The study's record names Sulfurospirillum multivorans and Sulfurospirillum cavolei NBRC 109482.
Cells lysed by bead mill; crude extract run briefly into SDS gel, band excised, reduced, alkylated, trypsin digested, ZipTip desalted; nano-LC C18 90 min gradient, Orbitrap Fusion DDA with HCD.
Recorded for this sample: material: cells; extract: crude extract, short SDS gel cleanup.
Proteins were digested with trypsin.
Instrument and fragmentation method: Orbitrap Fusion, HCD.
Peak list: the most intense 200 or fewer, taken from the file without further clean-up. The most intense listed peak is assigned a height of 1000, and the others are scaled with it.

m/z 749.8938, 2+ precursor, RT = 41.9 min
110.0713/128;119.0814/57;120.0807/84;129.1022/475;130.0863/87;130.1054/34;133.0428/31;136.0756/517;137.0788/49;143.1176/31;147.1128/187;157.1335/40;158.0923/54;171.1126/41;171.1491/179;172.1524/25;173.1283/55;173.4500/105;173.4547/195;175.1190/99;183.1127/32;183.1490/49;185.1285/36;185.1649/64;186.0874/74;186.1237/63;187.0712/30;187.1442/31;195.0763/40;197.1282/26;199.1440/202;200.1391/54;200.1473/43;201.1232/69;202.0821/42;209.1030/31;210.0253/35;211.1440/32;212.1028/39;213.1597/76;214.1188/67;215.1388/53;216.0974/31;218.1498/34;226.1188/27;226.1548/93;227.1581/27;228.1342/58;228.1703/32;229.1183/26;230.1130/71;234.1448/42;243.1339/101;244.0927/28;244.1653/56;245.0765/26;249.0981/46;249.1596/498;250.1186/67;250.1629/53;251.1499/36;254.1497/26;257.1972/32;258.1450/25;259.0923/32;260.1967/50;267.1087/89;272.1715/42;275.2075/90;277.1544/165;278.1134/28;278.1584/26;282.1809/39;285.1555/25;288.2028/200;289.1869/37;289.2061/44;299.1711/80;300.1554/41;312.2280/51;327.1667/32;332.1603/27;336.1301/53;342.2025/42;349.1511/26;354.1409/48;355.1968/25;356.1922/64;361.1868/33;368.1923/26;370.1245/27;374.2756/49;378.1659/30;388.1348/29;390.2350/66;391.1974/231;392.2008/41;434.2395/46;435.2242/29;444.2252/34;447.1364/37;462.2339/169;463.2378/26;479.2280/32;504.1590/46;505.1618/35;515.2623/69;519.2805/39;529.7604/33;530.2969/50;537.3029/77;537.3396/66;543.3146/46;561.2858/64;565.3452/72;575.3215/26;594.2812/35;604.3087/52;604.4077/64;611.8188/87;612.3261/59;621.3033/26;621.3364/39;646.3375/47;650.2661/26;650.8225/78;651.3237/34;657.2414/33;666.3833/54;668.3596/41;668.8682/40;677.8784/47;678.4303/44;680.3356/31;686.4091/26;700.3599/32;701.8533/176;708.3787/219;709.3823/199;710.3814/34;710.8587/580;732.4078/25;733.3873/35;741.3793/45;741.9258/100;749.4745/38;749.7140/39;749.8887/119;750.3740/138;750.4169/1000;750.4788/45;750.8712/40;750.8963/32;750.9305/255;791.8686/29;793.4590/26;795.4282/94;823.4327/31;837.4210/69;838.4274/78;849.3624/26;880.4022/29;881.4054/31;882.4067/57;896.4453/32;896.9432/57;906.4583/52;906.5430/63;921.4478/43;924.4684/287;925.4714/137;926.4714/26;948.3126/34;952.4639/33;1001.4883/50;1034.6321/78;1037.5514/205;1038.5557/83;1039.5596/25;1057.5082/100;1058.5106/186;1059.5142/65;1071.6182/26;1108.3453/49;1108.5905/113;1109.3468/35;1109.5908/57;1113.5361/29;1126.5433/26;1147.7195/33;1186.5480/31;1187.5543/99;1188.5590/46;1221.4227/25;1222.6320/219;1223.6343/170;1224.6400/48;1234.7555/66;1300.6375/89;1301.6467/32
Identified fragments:
147.11 y1
275.21 y2
374.28 y3
537.34 y4
666.38 y5
795.43 y6
924.47 y7
1037.55 y8
519.28 y8^2+
1108.59 y9
1222.63 y10
611.82 y10^2+
668.36 y11^2+
277.15 b2
391.20 b3
462.23 b4
575.32 b5
129.10 y1-H2O
130.09 y1-NH3
257.20 y2-H2O
906.46 y7-H2O
444.23 b4-H2O
249.16 a2
434.24 a4
741.38 precursor-NH3^2+
749.89 precursor^2+
299.17 internal-LNA
370.12 internal-EEE-H2O
388.13 internal-EEE
136.08 imm. Y
130.11 y1-H2O isotope
137.08 imm. Y isotope
250.16 a2 isotope
278.16 b2 isotope
392.20 b3 isotope
463.24 b4 isotope
612.33 y10^2+ isotope
925.47 y7 isotope
926.47 y7 2nd isotope
1038.56 y8 isotope
1039.56 y8 2nd isotope
1109.59 y9 isotope
1223.63 y10 isotope
1224.64 y10 2nd isotope
Rank 1: YLNAIEEEYVKK
Probability correct: 0.99
Other candidates: none in contention
Modifications: none
Chemical formula: C69H107N15O22
Theoretical neutral mass: 1497.7715 Da
Explained intensity: 33%
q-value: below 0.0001
Taxon: Sulfurospirillum multivorans
Precursor neutral mass: 1497.773 Da